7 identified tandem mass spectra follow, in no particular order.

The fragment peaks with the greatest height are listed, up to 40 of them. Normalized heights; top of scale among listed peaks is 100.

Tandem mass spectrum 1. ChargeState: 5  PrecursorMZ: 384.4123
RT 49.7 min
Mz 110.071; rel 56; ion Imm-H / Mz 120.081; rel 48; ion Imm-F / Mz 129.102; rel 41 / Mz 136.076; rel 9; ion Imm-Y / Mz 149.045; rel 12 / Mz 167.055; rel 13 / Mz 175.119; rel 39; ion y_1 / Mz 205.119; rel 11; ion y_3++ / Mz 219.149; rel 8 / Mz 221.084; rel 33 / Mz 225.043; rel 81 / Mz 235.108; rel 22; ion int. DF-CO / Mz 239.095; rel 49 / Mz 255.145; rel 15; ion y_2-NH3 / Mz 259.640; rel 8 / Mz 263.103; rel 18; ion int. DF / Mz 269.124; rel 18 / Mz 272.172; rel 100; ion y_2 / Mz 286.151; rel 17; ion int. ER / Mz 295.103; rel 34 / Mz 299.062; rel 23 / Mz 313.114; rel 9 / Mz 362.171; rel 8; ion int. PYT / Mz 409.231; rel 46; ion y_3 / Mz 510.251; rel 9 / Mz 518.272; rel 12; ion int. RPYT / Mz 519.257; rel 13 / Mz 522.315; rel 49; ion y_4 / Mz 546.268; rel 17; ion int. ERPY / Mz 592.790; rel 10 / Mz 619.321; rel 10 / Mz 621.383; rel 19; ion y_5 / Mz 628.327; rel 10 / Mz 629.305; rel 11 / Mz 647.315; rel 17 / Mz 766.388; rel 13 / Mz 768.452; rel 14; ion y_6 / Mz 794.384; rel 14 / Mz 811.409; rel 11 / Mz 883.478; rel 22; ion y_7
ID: LERPYTFKDFVLHPR [99%]
Measured neutral mass: 1917.025 Da

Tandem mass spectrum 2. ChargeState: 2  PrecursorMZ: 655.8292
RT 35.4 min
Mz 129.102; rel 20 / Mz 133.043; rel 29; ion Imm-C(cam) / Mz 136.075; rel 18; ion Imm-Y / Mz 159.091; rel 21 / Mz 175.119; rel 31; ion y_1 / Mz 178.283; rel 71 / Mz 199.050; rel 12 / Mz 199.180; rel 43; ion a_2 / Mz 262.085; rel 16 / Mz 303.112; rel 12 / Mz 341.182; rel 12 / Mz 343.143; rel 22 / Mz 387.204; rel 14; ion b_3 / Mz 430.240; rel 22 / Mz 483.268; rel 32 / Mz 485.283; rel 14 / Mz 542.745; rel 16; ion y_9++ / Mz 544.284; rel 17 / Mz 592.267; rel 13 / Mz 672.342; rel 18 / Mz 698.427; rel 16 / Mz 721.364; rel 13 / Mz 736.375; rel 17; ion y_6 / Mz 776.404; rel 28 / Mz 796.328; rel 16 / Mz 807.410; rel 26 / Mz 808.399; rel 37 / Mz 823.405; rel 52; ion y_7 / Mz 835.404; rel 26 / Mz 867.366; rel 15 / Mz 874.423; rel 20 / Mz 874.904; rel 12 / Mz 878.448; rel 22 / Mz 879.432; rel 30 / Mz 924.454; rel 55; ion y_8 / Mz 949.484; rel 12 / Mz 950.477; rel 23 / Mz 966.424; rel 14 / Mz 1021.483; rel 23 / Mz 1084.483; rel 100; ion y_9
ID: LLC(cam)TSQNYGVR [99%]
Measured neutral mass: 1309.644 Da

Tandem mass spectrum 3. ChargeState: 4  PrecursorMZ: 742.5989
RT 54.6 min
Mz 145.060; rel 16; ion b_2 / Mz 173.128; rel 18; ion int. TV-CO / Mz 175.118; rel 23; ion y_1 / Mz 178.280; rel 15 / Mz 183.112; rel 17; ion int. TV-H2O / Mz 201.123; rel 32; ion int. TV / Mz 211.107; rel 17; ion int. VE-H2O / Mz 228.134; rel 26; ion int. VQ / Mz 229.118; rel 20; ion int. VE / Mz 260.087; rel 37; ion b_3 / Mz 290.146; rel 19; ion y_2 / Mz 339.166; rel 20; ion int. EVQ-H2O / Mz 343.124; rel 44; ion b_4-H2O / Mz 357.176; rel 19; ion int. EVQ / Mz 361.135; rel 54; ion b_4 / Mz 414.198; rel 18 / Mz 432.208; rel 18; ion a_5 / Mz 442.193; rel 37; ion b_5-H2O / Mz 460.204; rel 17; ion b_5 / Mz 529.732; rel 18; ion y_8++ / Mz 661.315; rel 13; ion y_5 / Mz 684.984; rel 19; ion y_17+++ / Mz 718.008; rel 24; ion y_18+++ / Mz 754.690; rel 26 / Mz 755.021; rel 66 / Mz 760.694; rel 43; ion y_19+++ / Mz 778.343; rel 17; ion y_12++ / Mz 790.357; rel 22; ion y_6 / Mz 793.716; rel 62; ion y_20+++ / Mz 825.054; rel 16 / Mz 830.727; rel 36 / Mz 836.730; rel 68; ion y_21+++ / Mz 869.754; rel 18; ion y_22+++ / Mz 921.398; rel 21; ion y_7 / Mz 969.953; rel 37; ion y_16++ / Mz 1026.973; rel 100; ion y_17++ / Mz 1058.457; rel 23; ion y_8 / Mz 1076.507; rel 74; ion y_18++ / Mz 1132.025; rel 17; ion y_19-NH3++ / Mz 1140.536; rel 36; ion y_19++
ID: SGDTVEVQVNGNLVREPDHMELEEDR [99%]
Measured neutral mass: 2966.366 Da

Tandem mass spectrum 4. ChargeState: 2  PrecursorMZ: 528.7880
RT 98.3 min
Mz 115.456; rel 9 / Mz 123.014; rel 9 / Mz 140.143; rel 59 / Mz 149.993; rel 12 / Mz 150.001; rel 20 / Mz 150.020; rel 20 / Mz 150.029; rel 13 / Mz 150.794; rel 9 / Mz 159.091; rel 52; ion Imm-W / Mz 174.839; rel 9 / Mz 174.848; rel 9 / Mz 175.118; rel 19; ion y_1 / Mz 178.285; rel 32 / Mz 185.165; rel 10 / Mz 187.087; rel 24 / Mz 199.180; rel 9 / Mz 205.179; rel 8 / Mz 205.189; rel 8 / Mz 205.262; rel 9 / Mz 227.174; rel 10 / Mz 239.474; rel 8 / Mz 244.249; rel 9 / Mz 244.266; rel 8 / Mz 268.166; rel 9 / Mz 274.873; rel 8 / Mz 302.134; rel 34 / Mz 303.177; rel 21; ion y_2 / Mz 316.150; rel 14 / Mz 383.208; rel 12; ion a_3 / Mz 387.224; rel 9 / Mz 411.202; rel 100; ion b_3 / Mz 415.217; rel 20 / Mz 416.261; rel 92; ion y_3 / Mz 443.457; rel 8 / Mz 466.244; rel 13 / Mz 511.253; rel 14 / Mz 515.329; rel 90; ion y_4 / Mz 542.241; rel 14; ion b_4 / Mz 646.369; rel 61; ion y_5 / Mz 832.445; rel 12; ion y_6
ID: (pyro)-QLWMVLQR [99%]
Measured neutral mass: 1055.561 Da

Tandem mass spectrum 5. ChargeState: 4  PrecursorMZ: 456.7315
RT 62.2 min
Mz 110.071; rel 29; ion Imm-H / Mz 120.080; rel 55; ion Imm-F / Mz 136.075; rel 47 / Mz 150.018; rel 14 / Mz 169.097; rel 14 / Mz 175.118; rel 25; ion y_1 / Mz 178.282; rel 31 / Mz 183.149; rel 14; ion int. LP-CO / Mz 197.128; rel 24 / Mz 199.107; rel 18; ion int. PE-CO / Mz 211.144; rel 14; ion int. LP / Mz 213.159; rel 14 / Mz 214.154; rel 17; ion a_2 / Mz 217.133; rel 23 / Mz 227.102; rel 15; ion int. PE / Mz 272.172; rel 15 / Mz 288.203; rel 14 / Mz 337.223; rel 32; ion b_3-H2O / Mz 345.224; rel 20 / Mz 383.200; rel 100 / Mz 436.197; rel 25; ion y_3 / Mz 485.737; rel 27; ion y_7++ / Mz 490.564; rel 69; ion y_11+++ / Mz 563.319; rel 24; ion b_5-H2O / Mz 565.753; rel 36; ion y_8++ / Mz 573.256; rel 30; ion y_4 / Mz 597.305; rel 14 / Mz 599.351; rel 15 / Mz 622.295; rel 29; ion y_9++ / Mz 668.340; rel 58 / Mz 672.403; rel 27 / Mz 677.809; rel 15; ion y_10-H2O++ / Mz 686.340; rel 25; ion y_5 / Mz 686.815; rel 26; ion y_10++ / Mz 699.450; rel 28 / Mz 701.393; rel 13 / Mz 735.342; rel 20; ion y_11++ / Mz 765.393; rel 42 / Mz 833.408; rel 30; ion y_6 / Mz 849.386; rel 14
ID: QLLPEIC(cam)HFLHTC(cam)R [99%]
Measured neutral mass: 1822.897 Da

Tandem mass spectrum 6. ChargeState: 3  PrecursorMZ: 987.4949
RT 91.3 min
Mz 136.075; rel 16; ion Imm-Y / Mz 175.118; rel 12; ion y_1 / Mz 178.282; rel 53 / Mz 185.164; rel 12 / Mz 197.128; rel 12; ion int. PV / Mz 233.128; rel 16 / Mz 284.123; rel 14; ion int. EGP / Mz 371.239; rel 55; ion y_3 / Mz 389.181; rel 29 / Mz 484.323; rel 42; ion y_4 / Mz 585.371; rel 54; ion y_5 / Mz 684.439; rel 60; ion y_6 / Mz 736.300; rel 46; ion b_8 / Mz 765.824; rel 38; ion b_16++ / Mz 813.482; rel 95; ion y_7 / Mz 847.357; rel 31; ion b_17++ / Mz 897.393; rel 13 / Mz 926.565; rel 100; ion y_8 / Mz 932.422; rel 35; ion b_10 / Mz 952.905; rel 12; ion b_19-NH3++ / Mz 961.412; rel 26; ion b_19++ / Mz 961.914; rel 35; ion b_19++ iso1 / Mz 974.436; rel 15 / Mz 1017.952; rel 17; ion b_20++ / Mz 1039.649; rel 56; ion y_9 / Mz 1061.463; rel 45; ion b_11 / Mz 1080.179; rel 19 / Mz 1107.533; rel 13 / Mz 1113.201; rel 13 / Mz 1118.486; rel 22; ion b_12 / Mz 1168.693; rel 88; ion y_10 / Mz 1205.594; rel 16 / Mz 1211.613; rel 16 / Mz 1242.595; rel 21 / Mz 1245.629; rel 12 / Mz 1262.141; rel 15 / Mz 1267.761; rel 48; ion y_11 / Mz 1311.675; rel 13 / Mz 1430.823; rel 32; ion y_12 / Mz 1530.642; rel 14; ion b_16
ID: SPGDGHNAPVEGPEGEYVELLEVTLPVR [99%]
Measured neutral mass: 2959.463 Da

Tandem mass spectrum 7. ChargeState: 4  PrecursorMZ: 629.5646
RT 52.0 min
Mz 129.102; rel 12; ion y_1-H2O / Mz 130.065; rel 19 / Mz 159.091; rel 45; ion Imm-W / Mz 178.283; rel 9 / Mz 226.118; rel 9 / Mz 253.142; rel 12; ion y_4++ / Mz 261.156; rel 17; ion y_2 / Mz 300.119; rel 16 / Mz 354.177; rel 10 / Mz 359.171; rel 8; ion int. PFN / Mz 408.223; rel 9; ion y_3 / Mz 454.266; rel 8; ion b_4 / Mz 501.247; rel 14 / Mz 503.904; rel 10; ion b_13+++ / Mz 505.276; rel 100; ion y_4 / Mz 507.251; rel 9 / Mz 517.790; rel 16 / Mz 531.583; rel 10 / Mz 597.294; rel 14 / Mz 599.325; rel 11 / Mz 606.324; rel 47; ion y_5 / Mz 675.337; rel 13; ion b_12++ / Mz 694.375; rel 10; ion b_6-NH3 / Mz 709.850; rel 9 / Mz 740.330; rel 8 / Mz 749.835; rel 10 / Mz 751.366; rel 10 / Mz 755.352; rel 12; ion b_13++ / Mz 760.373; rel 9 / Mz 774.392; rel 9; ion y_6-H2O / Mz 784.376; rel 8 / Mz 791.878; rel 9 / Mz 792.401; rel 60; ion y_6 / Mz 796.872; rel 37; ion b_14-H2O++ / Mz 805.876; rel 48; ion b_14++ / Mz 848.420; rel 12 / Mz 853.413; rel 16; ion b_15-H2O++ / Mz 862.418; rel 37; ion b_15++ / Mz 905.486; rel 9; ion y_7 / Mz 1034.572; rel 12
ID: LPKDEKLDGHTDC(cam)TLWTPFNK [90%]
Measured neutral mass: 2514.229 Da

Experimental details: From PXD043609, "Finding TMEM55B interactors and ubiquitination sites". The sample derives from Homo sapiens. Recorded for this sample: strain: U2OS; material: cells; genotype: overexpression of TMEM55B-GFP; extract: GFP immunoprecipitation, gel bands. The protease used was trypsin. Tandem mass spectra were obtained on Orbitrap Fusion Lumos by means of HCD fragmentation.